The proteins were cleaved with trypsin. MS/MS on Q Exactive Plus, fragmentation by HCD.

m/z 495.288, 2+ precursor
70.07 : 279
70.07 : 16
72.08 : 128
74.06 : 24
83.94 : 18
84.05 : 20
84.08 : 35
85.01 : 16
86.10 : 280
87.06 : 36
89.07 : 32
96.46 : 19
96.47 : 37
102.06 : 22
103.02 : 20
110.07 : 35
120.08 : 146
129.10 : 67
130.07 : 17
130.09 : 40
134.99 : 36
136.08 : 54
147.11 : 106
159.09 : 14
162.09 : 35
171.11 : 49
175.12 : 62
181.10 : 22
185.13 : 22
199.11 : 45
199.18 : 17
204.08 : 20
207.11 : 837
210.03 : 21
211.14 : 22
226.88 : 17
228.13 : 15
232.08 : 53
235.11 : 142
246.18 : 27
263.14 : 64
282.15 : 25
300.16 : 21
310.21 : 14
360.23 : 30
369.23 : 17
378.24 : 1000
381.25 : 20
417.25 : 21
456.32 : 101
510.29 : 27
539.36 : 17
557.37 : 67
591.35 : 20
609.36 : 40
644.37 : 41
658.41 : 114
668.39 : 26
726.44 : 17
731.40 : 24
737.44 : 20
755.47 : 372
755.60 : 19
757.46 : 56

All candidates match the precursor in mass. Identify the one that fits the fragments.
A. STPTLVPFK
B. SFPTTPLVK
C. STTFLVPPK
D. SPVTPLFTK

B, sequence SFPTTPLVK.

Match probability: 0.99
Labelled peaks:
70.07 immonium P
72.08 immonium V
74.06 immonium T
84.08 immonium K-NH3
86.10 immonium L/I
120.08 immonium F
129.10 y1-H2O
130.09 y1-NH3
147.11 y1
171.11 int. PT-CO
181.10 int. PT-H2O
199.11 int. PT
207.11 a2
211.14 int. PL
235.11 b2
246.18 y2
282.15 int. PTT-H2O
300.16 int. PTT
310.21 int. PLV
369.23 y7-H2O(2+)
378.24 y7(2+)
456.32 y4
510.29 int. PTTPL
539.36 y5-H2O
557.37 y5
609.36 int. PTTPLV
658.41 y6
755.47 y7